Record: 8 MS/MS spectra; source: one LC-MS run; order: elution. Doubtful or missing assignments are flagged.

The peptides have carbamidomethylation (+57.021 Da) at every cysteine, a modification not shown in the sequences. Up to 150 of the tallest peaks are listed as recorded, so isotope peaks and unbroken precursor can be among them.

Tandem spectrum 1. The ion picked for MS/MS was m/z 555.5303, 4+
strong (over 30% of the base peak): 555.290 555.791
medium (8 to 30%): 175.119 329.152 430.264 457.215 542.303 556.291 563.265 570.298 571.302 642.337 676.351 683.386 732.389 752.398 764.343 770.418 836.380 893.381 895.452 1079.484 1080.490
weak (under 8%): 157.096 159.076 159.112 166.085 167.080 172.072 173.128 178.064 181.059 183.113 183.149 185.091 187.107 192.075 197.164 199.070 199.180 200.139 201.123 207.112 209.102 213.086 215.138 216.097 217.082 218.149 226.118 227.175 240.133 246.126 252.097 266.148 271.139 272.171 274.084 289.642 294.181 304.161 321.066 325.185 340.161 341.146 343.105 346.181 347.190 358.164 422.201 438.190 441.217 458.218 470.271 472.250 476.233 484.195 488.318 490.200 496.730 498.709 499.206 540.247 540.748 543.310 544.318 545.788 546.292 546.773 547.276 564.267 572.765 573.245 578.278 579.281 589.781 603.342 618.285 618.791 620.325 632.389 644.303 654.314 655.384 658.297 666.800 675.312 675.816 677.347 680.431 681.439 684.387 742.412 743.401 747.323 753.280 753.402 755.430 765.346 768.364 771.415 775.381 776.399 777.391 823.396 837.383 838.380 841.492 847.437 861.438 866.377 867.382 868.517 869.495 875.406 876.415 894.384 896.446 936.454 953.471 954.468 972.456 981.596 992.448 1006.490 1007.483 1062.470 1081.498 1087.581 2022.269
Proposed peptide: RGDQLLSVNGVSVEGEHHER with an M+1 precursor
Estimated confidence: confident
Cleavages seen: 16 of 19 | Residues whose order the peaks leave open: R1-D3, G15-E16
Fragment annotation:
570.298 b5
457.215 b4
1079.484 y9
764.343 y6
893.381 y7
752.398 b7-H2O
1080.490 y9 iso1
542.303 a5
175.119 y1
770.418 b7
683.386 b6
571.302 b5 iso1
329.152 b3
578.278 y4
894.384 y7 iso1
618.285 y11(2+)
458.218 b4 iso1
675.312 y12(2+)
540.247 y9(2+)
496.730 y8(2+)
441.217 y3
765.346 y6 iso1
753.402 b7-H2O iso1
655.384 a6
271.139 internal VNG
992.448 y8
666.800 y12-NH3(2+)
771.415 b7 iso1
304.161 y2
540.748 y9(2+) iso1
1081.498 y9 iso2
1062.470 y9-NH3
675.816 y12(2+) iso1
438.190 y7-H2O(2+)
618.791 y11(2+) iso1
543.310 a5 iso1
768.364 y14(2+)
579.281 y4 iso1
684.387 b6 iso1
589.781 y10(2+)
289.642 y4(2+)
747.323 y6-NH3

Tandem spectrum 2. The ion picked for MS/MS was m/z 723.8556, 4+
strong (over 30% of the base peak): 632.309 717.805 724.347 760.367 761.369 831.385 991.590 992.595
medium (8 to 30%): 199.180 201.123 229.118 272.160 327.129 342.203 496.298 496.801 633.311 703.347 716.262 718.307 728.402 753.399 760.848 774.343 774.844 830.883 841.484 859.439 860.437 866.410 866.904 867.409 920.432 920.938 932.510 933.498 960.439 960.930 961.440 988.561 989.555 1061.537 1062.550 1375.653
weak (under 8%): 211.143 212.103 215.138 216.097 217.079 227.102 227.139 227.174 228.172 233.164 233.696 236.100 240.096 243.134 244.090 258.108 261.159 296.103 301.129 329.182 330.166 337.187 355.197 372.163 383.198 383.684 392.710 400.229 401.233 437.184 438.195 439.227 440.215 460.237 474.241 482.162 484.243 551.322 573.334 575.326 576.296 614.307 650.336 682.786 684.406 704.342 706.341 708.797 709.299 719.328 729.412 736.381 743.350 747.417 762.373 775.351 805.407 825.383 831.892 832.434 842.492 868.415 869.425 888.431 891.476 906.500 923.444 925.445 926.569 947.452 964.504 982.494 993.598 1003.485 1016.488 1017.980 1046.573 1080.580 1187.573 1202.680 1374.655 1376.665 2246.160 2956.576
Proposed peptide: FSHDNDPEVAHNAILAMGLVGAGTNNAR with an M+1 precursor
Estimated confidence: fairly confident
Cleavages seen: 12 of 27 | Residues whose order the peaks leave open: F1-H3, D4-D6, P7-A13, M17-G18, G23-T24, N25-R28
Fragment annotation:
760.367 y8
717.805 b13(2+)
632.309 y6
761.369 y8 iso1
831.385 b15(2+) iso1
866.410 b16(2+)
866.904 b16(2+) iso1
859.439 y9
716.262 b6
774.343 b14(2+)
703.347 y7
830.883 b15(2+)
774.844 b14(2+) iso1
718.307 b13(2+) iso1
960.439 b18(2+)
860.437 y9 iso1
867.409 b16(2+) iso2
633.311 y6 iso1
327.129 internal NDP
775.351 b14(2+) iso2
831.892 b15(2+) iso2
474.241 y4
743.350 y8-NH3
762.373 y8 iso2
614.307 y6-H2O
708.797 b13-H2O(2+)
709.299 b13-H2O(2+) iso1
482.162 internal HDND
372.163 b3

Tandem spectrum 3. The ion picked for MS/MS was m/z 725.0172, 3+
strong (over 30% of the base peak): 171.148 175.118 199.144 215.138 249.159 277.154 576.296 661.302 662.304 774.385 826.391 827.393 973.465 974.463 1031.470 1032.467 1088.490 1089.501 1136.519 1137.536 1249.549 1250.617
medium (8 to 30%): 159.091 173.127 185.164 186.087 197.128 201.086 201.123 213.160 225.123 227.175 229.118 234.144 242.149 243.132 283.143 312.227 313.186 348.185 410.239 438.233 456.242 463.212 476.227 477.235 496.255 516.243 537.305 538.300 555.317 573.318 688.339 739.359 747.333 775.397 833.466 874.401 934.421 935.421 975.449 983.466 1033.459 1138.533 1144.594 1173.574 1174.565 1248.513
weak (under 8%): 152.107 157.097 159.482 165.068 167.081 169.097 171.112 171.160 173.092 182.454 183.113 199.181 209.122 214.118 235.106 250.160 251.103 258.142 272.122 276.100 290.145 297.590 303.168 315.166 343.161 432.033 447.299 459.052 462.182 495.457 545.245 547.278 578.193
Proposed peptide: EIGGVVLANACGPCIGQWDR with an M+1 precursor
Estimated confidence: confident
Cleavages seen: 12 of 19 | Residues whose order the peaks leave open: E1-I2, G3-V5, L7-A10, G16-Q17
Fragment annotation:
661.302 y5
1088.490 y9
1089.501 y9 iso1
662.304 y5 iso1
215.138 a2
175.118 y1
1031.470 y8
774.385 y6
1032.467 y8 iso1
476.227 y3
312.227 internal VVL
159.091 W immonium
438.233 b5-H2O
537.305 b6-H2O
456.242 b5
1248.513 y10
516.243 y8(2+)
225.123 b2-H2O
934.421 y7
555.317 b6
477.235 y3 iso1
935.421 y7 iso1
313.186 internal GGVV
243.132 b2
290.145 y2
214.118 internal GGV

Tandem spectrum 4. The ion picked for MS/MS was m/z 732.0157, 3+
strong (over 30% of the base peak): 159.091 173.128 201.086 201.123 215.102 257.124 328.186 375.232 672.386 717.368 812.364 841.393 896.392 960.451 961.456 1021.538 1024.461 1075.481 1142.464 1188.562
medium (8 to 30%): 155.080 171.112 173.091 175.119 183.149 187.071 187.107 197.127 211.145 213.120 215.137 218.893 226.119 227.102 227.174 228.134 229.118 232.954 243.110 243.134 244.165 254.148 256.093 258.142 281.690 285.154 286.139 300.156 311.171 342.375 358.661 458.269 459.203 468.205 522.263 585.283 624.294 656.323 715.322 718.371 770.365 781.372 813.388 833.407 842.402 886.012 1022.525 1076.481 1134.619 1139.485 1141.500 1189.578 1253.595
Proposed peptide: AEVADVANAVIDGADCVM(+15.99)LSR with an M+2 precursor
Estimated confidence: confident
Cleavages seen: 14 of 20 | Residues whose order the peaks leave open: A1-E2, A4-V6, V10-I11, G13-A14, L19-S20
Fragment annotation:
201.086 b2
1075.481 y10-CH4SO
960.451 y9-CH4SO
717.368 y6-CH4SO
328.186 internal VID
841.393 b9
1188.562 y11-CH4SO
1024.461 y9
896.392 y7
961.456 y9-CH4SO iso1
257.124 internal ANA
375.232 y3
1076.481 y10-CH4SO iso1
1139.485 y10
718.371 y6-CH4SO iso1
781.372 y6
770.365 b8
842.402 b9 iso1
458.269 y4-CH4SO
468.205 b5-H2O
311.171 y5(2+)
175.119 y1
522.263 y4
656.323 b7
173.091 a2
300.156 b3
585.283 b6
286.139 internal VAD
285.154 internal VAN

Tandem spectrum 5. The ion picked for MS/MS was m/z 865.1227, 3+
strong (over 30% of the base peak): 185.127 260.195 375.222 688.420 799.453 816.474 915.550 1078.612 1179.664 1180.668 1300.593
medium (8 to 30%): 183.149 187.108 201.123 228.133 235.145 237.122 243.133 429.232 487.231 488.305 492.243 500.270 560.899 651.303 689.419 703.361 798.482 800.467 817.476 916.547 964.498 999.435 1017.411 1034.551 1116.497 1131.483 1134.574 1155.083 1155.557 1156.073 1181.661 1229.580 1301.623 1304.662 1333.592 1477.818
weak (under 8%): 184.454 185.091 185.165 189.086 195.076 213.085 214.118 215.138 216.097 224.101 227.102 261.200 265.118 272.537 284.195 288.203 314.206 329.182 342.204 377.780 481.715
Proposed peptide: AIVSEEGEDGKNAITYVQSLLDLK with an M+1 precursor
Estimated confidence: confident
Cleavages seen: 13 of 23 | Residues whose order the peaks leave open: A1-I2, S4-E5, E6-K11, N12-A13, S19-L20, L23-K24
Fragment annotation:
1179.664 y10
185.127 b2
915.550 y8
1180.668 y10 iso1
688.420 y6
260.195 y2
1078.612 y9
375.222 y3
1300.593 b13
816.474 y7
799.453 y7-NH3
201.123 internal SL
488.305 y4
916.547 y8 iso1
237.122 internal TY-CO
689.419 y6 iso1
1477.818 y13
817.476 y7 iso1
1155.083 y21(2+)
429.232 internal IVSE
228.133 internal VQ
500.270 b5
187.108 internal VS
492.243 internal TYVQ
314.206 internal SLL
284.195 b3
329.182 internal QSL
216.097 internal QS
215.138 internal IT
265.118 internal TY
261.200 y2 iso1

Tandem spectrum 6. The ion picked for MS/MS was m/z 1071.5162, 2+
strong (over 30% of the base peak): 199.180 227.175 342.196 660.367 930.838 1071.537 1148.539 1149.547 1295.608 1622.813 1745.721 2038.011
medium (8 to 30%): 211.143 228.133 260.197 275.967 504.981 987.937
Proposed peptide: LLLGGYDDFN(+0.98)CNVWDVLK
Estimated confidence: tentative
Close rivals: LLLGGYDDFNCN(+0.98)VWDVLK, tentative
Same sequence; the site is what is uncertain.
Fragment annotation (top candidate):
227.175 b2
1148.539 y9
199.180 a2
1295.608 y10
660.367 y5
1745.721 y14
1149.547 y9 iso1
228.133 internal LGG
260.197 y2

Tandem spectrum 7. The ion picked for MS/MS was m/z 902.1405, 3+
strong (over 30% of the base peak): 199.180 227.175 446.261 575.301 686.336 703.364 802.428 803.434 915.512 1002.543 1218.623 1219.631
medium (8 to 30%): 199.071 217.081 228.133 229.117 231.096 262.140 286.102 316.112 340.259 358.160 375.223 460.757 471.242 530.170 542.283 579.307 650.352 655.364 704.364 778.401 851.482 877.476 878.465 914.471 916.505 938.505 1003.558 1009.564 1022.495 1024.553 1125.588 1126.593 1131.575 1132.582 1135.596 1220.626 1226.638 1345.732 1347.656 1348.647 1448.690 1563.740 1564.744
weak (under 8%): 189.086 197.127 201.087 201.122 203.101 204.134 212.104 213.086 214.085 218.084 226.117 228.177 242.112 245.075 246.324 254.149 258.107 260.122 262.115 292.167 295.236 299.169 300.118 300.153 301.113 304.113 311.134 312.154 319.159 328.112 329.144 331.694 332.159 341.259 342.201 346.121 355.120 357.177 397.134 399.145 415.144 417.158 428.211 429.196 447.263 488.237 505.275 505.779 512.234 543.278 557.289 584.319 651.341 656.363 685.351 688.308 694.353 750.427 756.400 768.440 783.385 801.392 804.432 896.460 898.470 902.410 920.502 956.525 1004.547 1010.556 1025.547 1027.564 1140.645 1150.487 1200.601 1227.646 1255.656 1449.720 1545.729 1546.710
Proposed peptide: ILLLDEATSALDTESESIVQEALDK with an M+1 precursor
Estimated confidence: fairly confident
Cleavages seen: 18 of 24 | Residues whose order the peaks leave open: L4-A7, T8-S9, D24-K25
Fragment annotation:
802.428 y7
227.175 b2
1218.623 y11
199.180 a2
1002.543 y9
703.364 y6
803.434 y7 iso1
446.261 y4
1219.631 y11 iso1
575.301 y5
686.336 y6-NH3
915.512 y8
340.259 b3
1009.564 b10-H2O
262.140 y2
375.223 y3
1131.575 y10
1132.582 y10 iso1
217.081 internal DT
229.117 internal LD
704.364 y6 iso1
199.071 internal DT-H2O
228.133 internal VQ
286.102 internal SES-H2O
1347.656 y12
938.505 b9-H2O
316.112 internal DEA
1564.744 y14 iso1
231.096 internal TE
851.482 b8-H2O
471.242 internal LLDE
1448.690 y13
1563.740 y14
1220.626 y11 iso2
358.160 internal LDE
328.112 internal DTE-H2O
1027.564 b10
329.144 internal QEA
201.122 internal SI
685.351 y6-H2O
1255.656 b12
342.201 internal LLD
300.153 internal ALD
429.196 internal LDEA
1546.710 y14-NH3
1200.601 y11-H2O
357.177 internal VQE
189.086 internal TS
956.525 b9
1545.729 y14-H2O
768.440 b7
1140.645 b11
201.087 internal EA
557.289 y5-H2O
213.086 internal TE-H2O
258.107 internal QE
898.470 y8-NH3
311.134 internal QEA-H2O
428.211 internal VQEA
346.121 internal DTE
228.177 b2 iso1
804.432 y7 iso2
245.075 internal DE
750.427 b7-H2O
447.263 y4 iso1
417.158 internal DEAT
218.084 internal DT iso1
304.113 internal SES
203.101 internal TE-CO
341.259 b3 iso1
242.112 internal ATS-H2O
260.122 internal ATS

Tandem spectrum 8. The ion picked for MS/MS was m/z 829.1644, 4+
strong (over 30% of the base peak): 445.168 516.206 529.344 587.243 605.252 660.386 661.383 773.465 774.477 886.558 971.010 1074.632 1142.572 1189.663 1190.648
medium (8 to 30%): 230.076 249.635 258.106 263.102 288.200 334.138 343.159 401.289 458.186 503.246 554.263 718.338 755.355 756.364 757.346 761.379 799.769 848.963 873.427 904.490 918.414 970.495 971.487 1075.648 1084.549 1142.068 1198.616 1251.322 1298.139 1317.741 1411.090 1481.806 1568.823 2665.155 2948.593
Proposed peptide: EAFDAAIAELDNLDQESYKDSTLIMQLLR with an M+1 precursor
Estimated confidence: tentative
Close rivals: EAFDAAIAELDN(+0.98)LDQESYKDSTLIMQLLR, tentative
A deamidated peptide is hard to tell from a heavier isotope of the unmodified one.
Fragment annotation (top candidate):
660.386 y5
773.465 y6
529.344 y4
1189.663 y10
587.243 b6-H2O
605.252 b6
445.168 b4-H2O
1074.632 y9
516.206 b5-H2O
886.558 y7
1317.741 y11
970.495 y16(2+)
1298.139 y22(2+)
334.138 internal AFD
918.414 b9
343.159 internal LDN
718.338 b7
761.379 y19(3+)
848.963 y14(2+)
458.186 internal DNLD
263.102 internal FD
288.200 y2
258.106 internal QE
401.289 y3
230.076 internal DN

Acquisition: Taxon: Mytilus edulis. Experimental condition: material: digestive gland mitochondria; extract: phosphoprotein enrichment; treatment: normoxic control. Proteolysis: trypsin. Instrument used: Q Exactive.